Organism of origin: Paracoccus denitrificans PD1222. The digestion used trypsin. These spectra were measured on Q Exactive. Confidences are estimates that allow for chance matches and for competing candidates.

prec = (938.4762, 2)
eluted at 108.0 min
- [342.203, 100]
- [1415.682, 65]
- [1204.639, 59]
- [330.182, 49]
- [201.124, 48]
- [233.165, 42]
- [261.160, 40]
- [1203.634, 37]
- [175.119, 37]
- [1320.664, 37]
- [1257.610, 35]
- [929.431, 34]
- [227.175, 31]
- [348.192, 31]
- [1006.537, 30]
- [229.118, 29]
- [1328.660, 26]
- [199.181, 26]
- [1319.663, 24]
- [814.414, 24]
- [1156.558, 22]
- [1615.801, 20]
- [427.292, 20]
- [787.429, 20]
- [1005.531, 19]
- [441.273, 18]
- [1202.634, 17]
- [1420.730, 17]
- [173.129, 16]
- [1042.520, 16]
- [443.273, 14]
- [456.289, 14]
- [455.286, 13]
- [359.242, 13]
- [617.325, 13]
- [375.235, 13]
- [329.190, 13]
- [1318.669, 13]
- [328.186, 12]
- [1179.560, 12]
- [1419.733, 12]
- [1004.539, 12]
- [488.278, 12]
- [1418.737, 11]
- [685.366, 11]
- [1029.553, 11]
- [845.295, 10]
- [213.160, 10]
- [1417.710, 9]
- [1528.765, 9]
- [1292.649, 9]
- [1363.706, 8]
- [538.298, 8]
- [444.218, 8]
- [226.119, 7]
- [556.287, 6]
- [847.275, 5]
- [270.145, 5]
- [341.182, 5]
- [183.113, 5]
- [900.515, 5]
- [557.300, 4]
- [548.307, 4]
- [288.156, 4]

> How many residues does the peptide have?
16 amino acid residues.

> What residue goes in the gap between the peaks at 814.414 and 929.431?
The match is aspartate (D): gap 115.017, residue mass 115.027.

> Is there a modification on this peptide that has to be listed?
None to report.

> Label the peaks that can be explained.
175.119: y1, 375.235: y3, 538.298: y4, 685.366: y5, 814.414: y6, 929.431: y7, 1042.520: y8, 1156.558: y9, 1257.610: y10, 1328.660: y11, 1415.682: y12, 1528.765: y13, 1615.801: y14, 261.160: b2, 348.192: b3, 548.307: b5, 330.182: b3-H2O, 233.165: a2, 173.129: int LS-CO, 183.113: int LS-H2O, 201.124: int LS, 229.118: int LD, 270.145: int SIS-H2O, 288.156: int SIS

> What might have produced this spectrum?
FLSISATNLDEFYTVR
Chance of being right: 0.99

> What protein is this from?
Polyphosphate kinase (ppk, A1B1L3), residues 59 to 74.

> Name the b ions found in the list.
b2, b3 and b5.

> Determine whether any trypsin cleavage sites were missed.
Missed sites: 0.